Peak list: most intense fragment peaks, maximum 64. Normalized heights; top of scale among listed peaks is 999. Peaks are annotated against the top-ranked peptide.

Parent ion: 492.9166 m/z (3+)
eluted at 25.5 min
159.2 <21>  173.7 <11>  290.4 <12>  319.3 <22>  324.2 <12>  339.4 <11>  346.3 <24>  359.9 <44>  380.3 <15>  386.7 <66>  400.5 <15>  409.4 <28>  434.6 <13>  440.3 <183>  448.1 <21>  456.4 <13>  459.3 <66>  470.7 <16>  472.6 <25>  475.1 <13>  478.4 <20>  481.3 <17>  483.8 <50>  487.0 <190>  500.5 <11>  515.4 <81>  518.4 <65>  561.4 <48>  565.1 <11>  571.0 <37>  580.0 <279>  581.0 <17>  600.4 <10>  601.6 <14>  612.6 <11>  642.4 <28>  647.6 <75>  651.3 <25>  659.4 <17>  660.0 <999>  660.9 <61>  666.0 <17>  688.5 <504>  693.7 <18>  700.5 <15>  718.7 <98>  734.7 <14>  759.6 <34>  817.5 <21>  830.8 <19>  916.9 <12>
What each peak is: 346.3 (y3), 518.4 (y5), 647.6 (y6), 718.7 (y7), 359.9 (y7^2+), 817.5 (y8), 409.4 (y8^2+), 515.4 (y10^2+), 580.0 (y11^2+), 660.0 (y12^2+), 440.3 (y12^3+), 688.5 (y13^2+), 159.2 (b2), 319.3 (b3), 561.4 (b5), 759.6 (b7), 571.0 (y11-18^2+), 642.4 (b6-18), 487.0 (prec-18^3+)
Best match: TGC[Carbamidomethyl]EIVVAEGDKAK - very high
Elemental formula: C61H105N17O23S; Precursor mass error: -0.7 ppm; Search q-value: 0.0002; Measured neutral mass: 1475.728 Da

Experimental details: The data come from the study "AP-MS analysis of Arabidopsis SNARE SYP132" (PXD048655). The sample originates from Arabidopsis thaliana. Experimental condition: material: plasma membrane fraction, GFP-trap co-immunoprecipitate. Cleavage enzyme: trypsin. The instrument was LTQ Orbitrap Elite, and the fragmentation method was CID. Fragments were measured at unit resolution, so match them within 0.5 m/z.